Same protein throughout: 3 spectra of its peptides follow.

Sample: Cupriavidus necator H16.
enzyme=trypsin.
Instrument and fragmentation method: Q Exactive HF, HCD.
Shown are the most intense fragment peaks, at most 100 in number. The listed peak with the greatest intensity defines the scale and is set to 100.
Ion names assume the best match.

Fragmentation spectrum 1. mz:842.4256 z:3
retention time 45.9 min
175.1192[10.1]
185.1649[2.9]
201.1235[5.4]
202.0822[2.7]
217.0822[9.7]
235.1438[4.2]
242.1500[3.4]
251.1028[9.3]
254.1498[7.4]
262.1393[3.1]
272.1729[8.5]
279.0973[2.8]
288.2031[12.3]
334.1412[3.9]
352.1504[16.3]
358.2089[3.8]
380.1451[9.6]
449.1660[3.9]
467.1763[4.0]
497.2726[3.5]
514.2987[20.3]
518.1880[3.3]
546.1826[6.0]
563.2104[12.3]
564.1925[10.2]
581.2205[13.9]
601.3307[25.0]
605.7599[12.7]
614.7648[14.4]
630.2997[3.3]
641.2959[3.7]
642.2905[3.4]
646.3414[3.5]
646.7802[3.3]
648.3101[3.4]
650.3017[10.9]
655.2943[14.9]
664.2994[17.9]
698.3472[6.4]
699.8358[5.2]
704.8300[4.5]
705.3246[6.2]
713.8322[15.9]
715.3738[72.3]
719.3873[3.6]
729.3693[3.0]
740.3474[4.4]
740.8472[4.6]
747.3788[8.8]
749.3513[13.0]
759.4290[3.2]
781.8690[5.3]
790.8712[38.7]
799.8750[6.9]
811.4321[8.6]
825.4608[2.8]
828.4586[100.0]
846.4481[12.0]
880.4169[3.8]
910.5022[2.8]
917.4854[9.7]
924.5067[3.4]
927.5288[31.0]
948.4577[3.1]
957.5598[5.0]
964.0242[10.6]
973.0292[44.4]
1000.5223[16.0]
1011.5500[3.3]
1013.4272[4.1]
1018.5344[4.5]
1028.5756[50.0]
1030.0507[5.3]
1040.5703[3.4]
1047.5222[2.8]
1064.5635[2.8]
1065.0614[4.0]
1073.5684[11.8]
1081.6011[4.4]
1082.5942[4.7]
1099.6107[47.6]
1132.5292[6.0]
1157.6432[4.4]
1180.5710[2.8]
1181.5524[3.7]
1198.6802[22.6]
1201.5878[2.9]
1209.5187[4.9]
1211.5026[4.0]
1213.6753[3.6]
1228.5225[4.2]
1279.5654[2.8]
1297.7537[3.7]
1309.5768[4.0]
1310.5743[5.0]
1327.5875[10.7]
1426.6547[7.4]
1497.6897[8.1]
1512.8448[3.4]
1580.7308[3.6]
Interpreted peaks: {"y1": 175.1192, "int. TV": 201.1235, "int. SN": 202.0822, "b2": 217.0822, "int. YS": 251.1028, "int. N[Deamidated]Y": 279.0973, "y2": 288.2031, "a3": 352.1504, "b3": 380.1451, "b4-H2O": 449.1660, "b4": 467.1763, "y4-NH3": 497.2726, "y4": 514.2987, "b5-H2O": 563.2104, "b5-NH3": 564.1925, "b5": 581.2205, "y5": 601.3307, "b12-H2O^2": 605.7599, "b12^2": 614.7648, "b13-H2O^2": 655.2943, "b13^2": 664.2994, "y6-NH3": 698.3472, "b14-H2O^2": 704.8300, "b14-NH3^2": 705.3246, "b14^2": 713.8322, "y6": 715.3738, "b15-H2O^2": 740.3474, "b15-H2O^2 iso1": 740.8472, "b15^2": 749.3513, "b16-H2O^2": 790.8712, "b16^2": 799.8750, "y7-NH3": 811.4321, "y7": 828.4586, "y8-NH3": 910.5022, "y18^2": 924.5067, "y8": 927.5288, "y19-H2O^2": 964.0242, "y19^2": 973.0292, "y9-NH3": 1011.5500, "b9": 1013.4272, "y9": 1028.5756, "y20^2": 1030.0507, "y21-H2O^2": 1064.5635, "y21-NH3^2": 1065.0614, "y21^2": 1073.5684, "y10-H2O": 1081.6011, "y10-NH3": 1082.5942, "y10": 1099.6107, "y11": 1198.6802, "b12-NH3": 1211.5026, "b12": 1228.5225, "y12": 1297.7537, "b13-H2O": 1309.5768, "b13-NH3": 1310.5743, "b13": 1327.5875, "b14": 1426.6547, "b15": 1497.6897, "y15": 1512.8448, "b16-H2O": 1580.7308}
Proposed sequence: TN[Deamidated]YSNPPTHGGTVVATVLNSPELR [98%]

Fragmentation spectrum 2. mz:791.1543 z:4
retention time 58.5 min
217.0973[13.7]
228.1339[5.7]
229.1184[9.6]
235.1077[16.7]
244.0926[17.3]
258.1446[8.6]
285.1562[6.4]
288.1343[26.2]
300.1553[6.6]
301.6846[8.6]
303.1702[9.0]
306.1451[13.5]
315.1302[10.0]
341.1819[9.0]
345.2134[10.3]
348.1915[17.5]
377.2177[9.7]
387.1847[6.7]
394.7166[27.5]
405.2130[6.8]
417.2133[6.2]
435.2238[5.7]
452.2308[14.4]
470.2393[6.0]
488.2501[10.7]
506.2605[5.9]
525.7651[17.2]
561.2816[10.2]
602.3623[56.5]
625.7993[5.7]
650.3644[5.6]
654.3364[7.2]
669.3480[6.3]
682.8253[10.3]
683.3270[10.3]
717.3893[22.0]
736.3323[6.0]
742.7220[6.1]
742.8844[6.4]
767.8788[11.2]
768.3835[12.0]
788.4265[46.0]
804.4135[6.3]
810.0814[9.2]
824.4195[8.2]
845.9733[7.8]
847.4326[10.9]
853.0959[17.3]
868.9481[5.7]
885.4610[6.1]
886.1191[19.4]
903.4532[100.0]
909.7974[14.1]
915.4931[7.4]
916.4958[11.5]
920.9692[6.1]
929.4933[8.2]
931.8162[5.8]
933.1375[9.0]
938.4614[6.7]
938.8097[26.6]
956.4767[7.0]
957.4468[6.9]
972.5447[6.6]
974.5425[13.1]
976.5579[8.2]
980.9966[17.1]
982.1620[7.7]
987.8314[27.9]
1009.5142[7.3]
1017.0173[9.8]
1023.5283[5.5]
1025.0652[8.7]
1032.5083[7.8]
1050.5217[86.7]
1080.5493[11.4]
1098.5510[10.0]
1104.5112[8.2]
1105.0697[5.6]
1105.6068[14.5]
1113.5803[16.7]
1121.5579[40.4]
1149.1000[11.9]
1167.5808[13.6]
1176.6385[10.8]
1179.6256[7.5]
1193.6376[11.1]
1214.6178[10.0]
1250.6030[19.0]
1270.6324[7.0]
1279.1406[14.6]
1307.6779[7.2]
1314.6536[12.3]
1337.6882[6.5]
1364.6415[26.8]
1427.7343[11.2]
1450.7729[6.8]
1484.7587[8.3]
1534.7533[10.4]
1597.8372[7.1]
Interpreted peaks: {"int. FS-H2O": 217.0973, "int. LN": 228.1339, "int. VE": 229.1184, "int. FS": 235.1077, "int. NE": 244.0926, "int. SAV": 258.1446, "int. GLN": 285.1562, "int. FSA-H2O": 288.1343, "int. AVE": 300.1553, "y5^2": 301.6846, "int. FSA": 306.1451, "int. NEA": 315.1302, "y3": 345.2134, "b3": 348.1915, "int. SAVE": 387.1847, "y7^2": 394.7166, "int. FSAV": 405.2130, "b4-H2O": 417.2133, "b4": 435.2238, "y8^2": 452.2308, "int. DTRP": 470.2393, "b5-H2O": 488.2501, "b5": 506.2605, "y9^2": 525.7651, "y10^2": 561.2816, "y5": 602.3623, "y11^2": 625.7993, "y12^2": 682.8253, "y12^2 iso1": 683.3270, "y6": 717.3893, "y20^3": 742.7220, "y14^2": 767.8788, "y14^2 iso1": 768.3835, "y7": 788.4265, "y22^3": 810.0814, "y15^2": 824.4195, "y23^3": 853.0959, "y24^3": 886.1191, "y8": 903.4532, "y25^3": 909.7974, "y17-NH3^2": 920.9692, "y17^2": 929.4933, "y26^3": 938.8097, "y27^3": 987.8314, "y9-H2O": 1032.5083, "y9": 1050.5217, "y20-NH3^2": 1105.0697, "y20^2": 1113.5803, "y10": 1121.5579, "y21^2": 1149.1000, "y22^2": 1214.6178, "y11": 1250.6030, "y23-NH3^2": 1270.6324, "y23^2": 1279.1406, "y12": 1364.6415, "y14": 1534.7533}
Proposed sequence: SLFSAVEMAPRDPILGLNEAFN[Deamidated]ADTRPTK [99%]

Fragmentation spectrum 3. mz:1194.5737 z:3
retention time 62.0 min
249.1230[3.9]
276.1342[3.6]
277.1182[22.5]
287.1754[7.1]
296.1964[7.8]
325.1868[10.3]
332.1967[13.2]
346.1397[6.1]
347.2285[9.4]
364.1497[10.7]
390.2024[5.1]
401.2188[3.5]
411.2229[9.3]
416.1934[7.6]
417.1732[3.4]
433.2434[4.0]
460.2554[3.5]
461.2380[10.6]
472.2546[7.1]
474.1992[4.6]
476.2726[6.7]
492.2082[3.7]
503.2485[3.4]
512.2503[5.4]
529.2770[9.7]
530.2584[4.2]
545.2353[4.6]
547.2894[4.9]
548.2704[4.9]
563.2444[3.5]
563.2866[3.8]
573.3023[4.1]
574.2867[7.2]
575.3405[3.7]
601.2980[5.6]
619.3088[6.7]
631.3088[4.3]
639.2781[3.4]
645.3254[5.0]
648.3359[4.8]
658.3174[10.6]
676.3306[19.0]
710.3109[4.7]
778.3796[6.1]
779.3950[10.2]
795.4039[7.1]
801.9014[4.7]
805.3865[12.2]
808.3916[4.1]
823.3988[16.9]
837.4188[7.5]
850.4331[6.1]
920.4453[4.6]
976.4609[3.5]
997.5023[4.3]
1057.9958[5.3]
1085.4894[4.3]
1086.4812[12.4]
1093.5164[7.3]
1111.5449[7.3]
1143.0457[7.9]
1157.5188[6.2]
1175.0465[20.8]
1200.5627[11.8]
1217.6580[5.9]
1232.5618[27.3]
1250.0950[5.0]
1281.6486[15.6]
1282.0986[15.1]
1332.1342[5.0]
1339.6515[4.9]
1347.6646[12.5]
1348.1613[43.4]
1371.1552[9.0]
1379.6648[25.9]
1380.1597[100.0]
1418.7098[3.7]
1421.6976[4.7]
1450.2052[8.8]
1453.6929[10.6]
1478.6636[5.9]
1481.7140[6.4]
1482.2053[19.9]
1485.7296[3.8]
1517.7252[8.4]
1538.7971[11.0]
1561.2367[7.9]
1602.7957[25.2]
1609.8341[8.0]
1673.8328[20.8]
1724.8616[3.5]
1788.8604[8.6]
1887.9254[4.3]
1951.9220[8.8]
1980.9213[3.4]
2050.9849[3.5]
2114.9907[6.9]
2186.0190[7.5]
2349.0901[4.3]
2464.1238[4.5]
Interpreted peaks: {"int. FE-CO": 249.1230, "int. AGF": 276.1342, "int. FE": 277.1182, "int. PVV": 296.1964, "b3": 332.1967, "int. FES-H2O": 346.1397, "y3": 347.2285, "int. FES": 364.1497, "y7^2": 390.2024, "int. GFPV": 401.2188, "int. PVVN[Deamidated]": 411.2229, "a4": 433.2434, "b4": 461.2380, "y4": 476.2726, "b5-H2O": 530.2584, "b5": 548.2704, "int. PVVN[Deamidated]Y": 574.2867, "y5": 575.3405, "b6-H2O": 601.2980, "b6": 619.3088, "int. PVVN[Deamidated]YA": 645.3254, "a7": 648.3359, "b7-H2O": 658.3174, "b7": 676.3306, "y7": 779.3950, "a8": 795.4039, "y15^2": 801.9014, "b8-H2O": 805.3865, "b8": 823.3988, "y16^2": 837.4188, "y8": 850.4331, "b9": 920.4453, "y18^2": 976.4609, "y9": 997.5023, "y19^2": 1057.9958, "y20^2": 1093.5164, "y10": 1111.5449, "y21-CH4SO^2": 1143.0457, "y21^2": 1175.0465, "y22-CH4SO^2": 1200.5627, "y12-CH4SO": 1217.6580, "y22^2": 1232.5618, "y23-CH4SO^2": 1250.0950, "y12": 1281.6486, "y23^2": 1282.0986, "y25-CH4SO^2": 1348.1613, "y25-H2O^2": 1371.1552, "b13-NH3": 1379.6648, "y25^2": 1380.1597, "y13": 1418.7098, "y26-CH4SO^2": 1421.6976, "y27-CH4SO^2": 1450.2052, "y26^2": 1453.6929, "y27^2": 1482.2053, "y28-CH4SO^2": 1485.7296, "y28^2": 1517.7252, "y15-CH4SO": 1538.7971, "y29^2": 1561.2367, "y15": 1602.7957, "y16-CH4SO": 1609.8341, "y16": 1673.8328, "y17-CH4SO": 1724.8616, "y17": 1788.8604, "y18-CH4SO": 1887.9254, "y18": 1951.9220, "y19-CH4SO": 2050.9849, "y19": 2114.9907, "y20": 2186.0190, "y21": 2349.0901, "y22": 2464.1238}
Proposed sequence: ALFESAGFPVVN[Deamidated]YAYYDAPSHGLNFAGM[Oxidation]VESLK [99%]

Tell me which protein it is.
Aminotransferase (tyrB1, Q0KCH9).

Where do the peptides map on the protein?
SLFSAVEMAPRDPILGLNEAFNADTRPTK (2-30), ALFESAGFPVVNYAYYDAPSHGLNFAGMVESLK (137-169), TNYSNPPTHGGTVVATVLNSPELR (283-306).

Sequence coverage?
That is 86 of 398 residues, so 22%.